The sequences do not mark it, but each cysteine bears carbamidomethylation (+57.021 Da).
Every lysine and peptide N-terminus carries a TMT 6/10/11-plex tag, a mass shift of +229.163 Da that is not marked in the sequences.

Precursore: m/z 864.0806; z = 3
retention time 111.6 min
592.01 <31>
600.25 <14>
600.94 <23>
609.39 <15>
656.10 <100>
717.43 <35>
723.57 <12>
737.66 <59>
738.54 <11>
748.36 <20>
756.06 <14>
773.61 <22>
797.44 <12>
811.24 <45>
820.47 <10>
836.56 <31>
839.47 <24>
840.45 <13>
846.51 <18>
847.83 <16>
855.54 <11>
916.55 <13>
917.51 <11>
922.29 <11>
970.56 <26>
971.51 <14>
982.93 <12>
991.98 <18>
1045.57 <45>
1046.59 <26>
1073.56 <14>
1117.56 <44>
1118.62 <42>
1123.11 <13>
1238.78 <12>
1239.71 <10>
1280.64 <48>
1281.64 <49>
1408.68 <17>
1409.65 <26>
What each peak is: 609.39 y5; 839.47 y7 +TE; 970.56 y8 +M; 1117.56 y9 +F; 1280.64 y10 +Y; 1408.68 y11 +Q; 773.61 y12²⁺ +H; 922.29 y15²⁺ +PAE; 748.36 b5; 916.55 b7 +PA; 1045.57 b8 +E; 592.01 b9²⁺ +H; 656.10 b10²⁺ +Q; 737.66 b11²⁺ +Y; 811.24 b12²⁺ +F; 840.45 y7 iso1; 971.51 y8 iso1; 1046.59 b8 iso1
Potential peptides: {"GLCTSPAEHQYFMTEYVATR": "99%"}
Modifications: only the fixed ones | Calculated monoisotopic mass: 2589.2195 Da | Precursor mass error: +0.2 ppm | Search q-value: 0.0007 | Protein's organism: Homo sapiens | Measured neutral mass: 2589.220 Da | Stretches of unproven order: G1-S5, P6-A7, T14-E15, Y16-R20

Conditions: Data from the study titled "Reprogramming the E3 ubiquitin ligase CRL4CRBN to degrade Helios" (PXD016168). Sample origin: Homo sapiens. Recorded for this sample: run type: fraction series; strain: Jurkat; material: cells; health: T-cell acute lymphoblastic leukemia cell line; time: 4 hours; tmt channels: vehicle (DMSO) x3, ALV1 1 µM, ALV2 1 µM; fraction: 24. The proteins underwent trypsin digestion. Acquired on Orbitrap Fusion Lumos with CID. Low-resolution MS/MS; allow 0.5 m/z on fragment masses.